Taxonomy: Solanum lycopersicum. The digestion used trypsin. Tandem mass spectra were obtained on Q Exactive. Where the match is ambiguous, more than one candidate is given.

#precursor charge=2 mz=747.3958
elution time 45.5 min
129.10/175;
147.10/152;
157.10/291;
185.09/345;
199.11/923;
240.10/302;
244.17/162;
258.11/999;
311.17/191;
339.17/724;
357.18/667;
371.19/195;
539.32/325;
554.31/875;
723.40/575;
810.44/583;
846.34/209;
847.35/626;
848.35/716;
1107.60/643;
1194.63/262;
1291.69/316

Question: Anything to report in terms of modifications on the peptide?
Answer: Negative.

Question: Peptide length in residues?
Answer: It has 15 residues.

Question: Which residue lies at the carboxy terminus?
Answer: K (lysine).

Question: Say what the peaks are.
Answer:
y2 +PK 244.17
y5 +PPT 539.32
y7 +PS 723.40
y8 +S 810.44
y11 +PSL 1107.60
y11^2 554.31
y12 +S 1194.63
y13 +P 1291.69
y1-H2O 129.10
b2-H2O 185.09

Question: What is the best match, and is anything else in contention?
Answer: TTPSPSLSPSPPTPK - 99%

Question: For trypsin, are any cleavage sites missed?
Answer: The peptide contains none.